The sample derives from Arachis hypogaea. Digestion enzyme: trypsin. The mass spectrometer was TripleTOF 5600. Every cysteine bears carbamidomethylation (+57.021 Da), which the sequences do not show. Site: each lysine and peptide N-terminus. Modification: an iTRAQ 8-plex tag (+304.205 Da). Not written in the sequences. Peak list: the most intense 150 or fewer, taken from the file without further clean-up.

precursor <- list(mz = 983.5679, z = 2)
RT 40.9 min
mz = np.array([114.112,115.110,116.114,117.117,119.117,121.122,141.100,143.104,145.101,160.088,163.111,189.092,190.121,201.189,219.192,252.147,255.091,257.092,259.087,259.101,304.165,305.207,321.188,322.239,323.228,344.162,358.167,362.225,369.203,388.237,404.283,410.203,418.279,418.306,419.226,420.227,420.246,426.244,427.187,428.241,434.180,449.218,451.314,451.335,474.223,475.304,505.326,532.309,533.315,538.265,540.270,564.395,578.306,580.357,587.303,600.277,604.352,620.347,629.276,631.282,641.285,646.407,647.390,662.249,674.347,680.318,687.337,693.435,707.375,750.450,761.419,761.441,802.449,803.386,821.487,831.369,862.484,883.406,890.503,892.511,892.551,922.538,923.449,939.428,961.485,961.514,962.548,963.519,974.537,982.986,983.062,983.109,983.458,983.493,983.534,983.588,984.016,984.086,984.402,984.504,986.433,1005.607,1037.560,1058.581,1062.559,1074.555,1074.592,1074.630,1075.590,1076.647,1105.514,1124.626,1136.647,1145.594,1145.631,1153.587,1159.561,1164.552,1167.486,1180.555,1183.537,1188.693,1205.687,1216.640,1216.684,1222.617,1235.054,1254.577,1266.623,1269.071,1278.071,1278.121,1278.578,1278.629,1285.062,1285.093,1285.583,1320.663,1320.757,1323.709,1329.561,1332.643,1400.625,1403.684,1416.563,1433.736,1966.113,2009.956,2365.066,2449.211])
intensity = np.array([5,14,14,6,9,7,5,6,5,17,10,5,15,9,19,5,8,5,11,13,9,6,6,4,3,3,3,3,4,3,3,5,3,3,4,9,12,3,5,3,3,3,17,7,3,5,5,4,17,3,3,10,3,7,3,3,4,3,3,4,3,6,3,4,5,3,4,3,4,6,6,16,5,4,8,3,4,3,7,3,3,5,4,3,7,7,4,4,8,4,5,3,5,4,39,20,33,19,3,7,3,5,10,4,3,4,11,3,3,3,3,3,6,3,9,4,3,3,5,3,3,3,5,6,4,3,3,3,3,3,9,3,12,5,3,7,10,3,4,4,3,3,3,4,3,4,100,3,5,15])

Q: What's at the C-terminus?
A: Lysine, written K.

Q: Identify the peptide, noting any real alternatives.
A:
- DILDEAIAAGELK (prob. 0.99)

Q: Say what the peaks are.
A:
451.314 y1
533.315 b2
761.441 b4
115.110 reporter
116.114 reporter
420.246 b1
1074.592 b7
564.395 y2
119.117 reporter
1145.631 b8
821.487 y5
121.122 reporter
961.514 b6
646.407 b3
750.450 y4
117.117 reporter
114.112 reporter
505.326 a2
1205.687 y9
1005.607 y7
1216.684 b9
1320.757 y10
892.551 y6
1188.693 y9-NH3
693.435 y3
1076.647 y8
1075.590 b7 13C

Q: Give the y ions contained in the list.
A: y1, y2, y3, y4, y5, y6, y7, y8, y9 and y10.

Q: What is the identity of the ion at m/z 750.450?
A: m/z 750.450 corresponds to y4, i.e. the last 4 residues (GELK), charge 1+.

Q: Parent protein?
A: J domain-containing protein (Ahy_B02g060347, A0A445AIC1), residues 178 to 190 (shared; other genes: 3).

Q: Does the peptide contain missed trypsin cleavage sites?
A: It has none.